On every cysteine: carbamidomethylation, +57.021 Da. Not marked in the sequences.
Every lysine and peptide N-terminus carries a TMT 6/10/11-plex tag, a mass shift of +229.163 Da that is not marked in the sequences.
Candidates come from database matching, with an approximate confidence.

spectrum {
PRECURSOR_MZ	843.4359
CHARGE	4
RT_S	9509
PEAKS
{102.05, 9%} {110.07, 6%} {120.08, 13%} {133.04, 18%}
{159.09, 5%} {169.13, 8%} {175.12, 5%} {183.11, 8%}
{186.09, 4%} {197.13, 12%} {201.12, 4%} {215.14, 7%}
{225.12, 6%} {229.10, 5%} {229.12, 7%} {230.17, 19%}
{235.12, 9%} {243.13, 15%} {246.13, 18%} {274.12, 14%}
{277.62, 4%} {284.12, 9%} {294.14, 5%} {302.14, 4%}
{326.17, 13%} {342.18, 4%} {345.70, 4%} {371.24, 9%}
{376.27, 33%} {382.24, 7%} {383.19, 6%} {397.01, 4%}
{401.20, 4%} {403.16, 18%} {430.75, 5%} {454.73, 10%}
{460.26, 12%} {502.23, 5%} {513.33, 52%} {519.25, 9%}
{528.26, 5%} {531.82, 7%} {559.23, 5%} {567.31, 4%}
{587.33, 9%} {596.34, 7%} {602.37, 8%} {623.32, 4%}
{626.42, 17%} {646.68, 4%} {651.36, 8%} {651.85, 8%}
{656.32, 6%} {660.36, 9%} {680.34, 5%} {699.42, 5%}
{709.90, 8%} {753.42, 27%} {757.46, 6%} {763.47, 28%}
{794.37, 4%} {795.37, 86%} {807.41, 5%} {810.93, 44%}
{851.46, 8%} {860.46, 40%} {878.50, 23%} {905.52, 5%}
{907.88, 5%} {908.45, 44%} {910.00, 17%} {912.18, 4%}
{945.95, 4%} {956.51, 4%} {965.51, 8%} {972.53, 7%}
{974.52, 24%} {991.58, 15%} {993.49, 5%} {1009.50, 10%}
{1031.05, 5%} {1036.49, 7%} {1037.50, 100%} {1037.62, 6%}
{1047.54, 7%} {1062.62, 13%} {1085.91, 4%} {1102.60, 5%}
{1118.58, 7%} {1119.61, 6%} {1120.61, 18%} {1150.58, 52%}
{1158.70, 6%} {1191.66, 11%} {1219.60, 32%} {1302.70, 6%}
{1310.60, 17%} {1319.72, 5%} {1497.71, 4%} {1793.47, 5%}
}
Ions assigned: [(102.05, "imm E"), (110.07, "imm H"), (133.04, "imm C(cam)"), (201.12, "internal-DL-CO"), (215.14, "internal-LE-CO"), (225.12, "internal-LE-H2O"), (229.12, "internal-DL"), (230.17, "tag ion"), (243.13, "internal-LE"), (246.13, "internal-LC-CO"), (274.12, "internal-LC"), (284.12, "internal-VDS-H2O"), (302.14, "internal-VDS"), (376.27, "y1"), (382.24, "y4++"), (401.20, "internal-VVDS"), (403.16, "internal-ELC"), (430.75, "y5-H2O++"), (460.26, "b2"), (502.23, "internal-CIEV"), (513.33, "y2"), (531.82, "y7++"), (587.33, "y8-H2O++"), (596.34, "y8++"), (623.32, "b3"), (626.42, "y3"), (651.36, "y9-H2O++"), (651.85, "y9-NH3++"), (660.36, "y9++"), (680.34, "b4"), (709.90, "y10++"), (753.42, "y11++"), (763.47, "y4"), (795.37, "b5"), (810.93, "y12++"), (851.46, "y13-H2O++"), (860.46, "y13++"), (878.50, "y5"), (908.45, "b6"), (910.00, "y14++"), (965.51, "y15-H2O++"), (974.52, "y15++"), (991.58, "y6"), (1009.50, "a7"), (1031.05, "y16++"), (1037.50, "b7"), (1062.62, "y7"), (1150.58, "b8"), (1191.66, "y8"), (1302.70, "y9-NH3"), (1310.60, "b9"), (1319.72, "y9")]
Sequences that fit:
#1 TEYGDLELCIEVVDSVQEAIDHIHK, probability 0.99
PTMs: only the fixed ones
Formula: C142[13C]8H238N34[15N]2O49S
Theoretical neutral mass: 3369.7168 Da
Precursor mass error: -0.7 ppm
Matched intensity: 74%
Backbone bonds with an ion: 23 of 24
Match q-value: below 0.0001
Source protein: Delta-1-pyrroline-5-carboxylate synthase (ALDH18A1, A0ABI7WVH9)
Residues: 668-692
Organism: Felis catus
Order not shown by the fragments: T1-E2

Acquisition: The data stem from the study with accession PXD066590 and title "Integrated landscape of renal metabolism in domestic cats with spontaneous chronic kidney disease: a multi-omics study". Species sampled: Felis catus. The sample: material: kidney cortex. Protein digestion was performed with trypsin. Analysis was carried out on Orbitrap Fusion Lumos.